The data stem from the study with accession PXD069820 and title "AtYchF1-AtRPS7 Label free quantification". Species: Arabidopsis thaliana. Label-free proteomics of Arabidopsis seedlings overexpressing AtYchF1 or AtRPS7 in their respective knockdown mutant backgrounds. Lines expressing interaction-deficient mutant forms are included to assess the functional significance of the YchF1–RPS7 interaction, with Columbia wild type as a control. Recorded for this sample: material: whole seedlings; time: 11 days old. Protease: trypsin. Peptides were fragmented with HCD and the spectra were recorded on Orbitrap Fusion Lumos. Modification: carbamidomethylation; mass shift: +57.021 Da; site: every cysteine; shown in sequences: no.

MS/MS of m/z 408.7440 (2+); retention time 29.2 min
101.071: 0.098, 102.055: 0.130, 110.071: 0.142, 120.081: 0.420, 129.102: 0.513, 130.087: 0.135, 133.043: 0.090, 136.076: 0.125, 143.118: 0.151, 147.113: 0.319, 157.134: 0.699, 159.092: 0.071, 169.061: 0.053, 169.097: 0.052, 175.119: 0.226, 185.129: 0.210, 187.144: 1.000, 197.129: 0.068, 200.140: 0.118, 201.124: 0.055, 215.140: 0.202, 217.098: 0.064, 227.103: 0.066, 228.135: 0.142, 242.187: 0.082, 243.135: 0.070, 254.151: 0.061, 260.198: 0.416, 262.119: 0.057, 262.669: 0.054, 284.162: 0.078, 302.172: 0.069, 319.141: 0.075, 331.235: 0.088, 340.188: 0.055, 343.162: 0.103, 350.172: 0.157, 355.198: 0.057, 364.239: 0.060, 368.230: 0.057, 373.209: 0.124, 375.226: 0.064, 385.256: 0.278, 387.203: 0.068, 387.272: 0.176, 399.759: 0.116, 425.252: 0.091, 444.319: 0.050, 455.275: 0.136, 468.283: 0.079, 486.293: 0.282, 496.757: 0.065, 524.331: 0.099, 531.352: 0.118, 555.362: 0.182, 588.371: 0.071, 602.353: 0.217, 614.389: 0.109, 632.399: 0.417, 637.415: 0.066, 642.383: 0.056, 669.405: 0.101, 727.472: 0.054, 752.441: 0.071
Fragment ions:
y1 +K: 147.113
y2 +L: 260.198
y3 +D: 375.226
y5 +NL: 602.353
b2 +TI: 215.140
y1-H2O: 129.102
y1-NH3: 130.087
y2-H2O: 242.187
b2-H2O: 197.129
a2: 187.144
int NLD: 343.162
Hits:
  TINLDLK [firm]
Chemical formula: C36H65N9O12
Precursor mass error: -2.2 ppm
Explained intensity: 32%
Bond coverage: 4 of 6
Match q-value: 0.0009
Neutral mass: 815.473 Da